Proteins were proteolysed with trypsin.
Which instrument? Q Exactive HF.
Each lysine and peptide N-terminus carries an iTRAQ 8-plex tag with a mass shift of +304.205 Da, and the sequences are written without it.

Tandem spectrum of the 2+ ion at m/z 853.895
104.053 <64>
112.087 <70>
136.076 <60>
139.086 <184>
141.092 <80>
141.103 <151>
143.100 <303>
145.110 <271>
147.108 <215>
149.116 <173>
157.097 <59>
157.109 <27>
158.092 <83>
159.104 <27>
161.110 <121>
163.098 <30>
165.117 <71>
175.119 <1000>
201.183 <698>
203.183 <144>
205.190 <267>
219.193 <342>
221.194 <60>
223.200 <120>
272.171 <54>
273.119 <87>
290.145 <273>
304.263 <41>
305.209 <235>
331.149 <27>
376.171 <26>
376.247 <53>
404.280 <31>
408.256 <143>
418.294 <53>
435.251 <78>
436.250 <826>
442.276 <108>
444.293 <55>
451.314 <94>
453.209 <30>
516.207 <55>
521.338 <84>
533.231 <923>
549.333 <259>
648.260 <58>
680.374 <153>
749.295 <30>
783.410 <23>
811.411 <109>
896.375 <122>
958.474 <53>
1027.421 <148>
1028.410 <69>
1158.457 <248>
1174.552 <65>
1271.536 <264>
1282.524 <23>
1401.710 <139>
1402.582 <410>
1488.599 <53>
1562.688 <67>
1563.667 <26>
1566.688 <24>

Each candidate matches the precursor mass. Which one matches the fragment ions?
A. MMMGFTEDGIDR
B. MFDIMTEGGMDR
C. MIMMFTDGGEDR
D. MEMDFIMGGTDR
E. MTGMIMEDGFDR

Answer: C (MIMMFTDGGEDR). Ion matches (b and y): 4 for A, 5 for B, 15 for C, 4 for D and 4 for E.

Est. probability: 0.99
Peak annotations: 175.12 (y1); 290.15 (y2); 533.23 (y5); 648.26 (y6); 749.30 (y7); 896.38 (y8); 1027.42 (y9); 1158.46 (y10); 1271.54 (y11); 436.25 (b1); 549.33 (b2); 680.37 (b3); 811.41 (b4); 958.47 (b5); 1174.55 (b7); 157.11 (y1-H2O); 158.09 (y1-NH3); 273.12 (y2-NH3); 516.21 (y5-NH3); 408.26 (a1); 521.34 (a2); 376.17 (IMM internal); 104.05 (immonium M); 112.09 (immonium R-NH3); 305.21 (intact tag)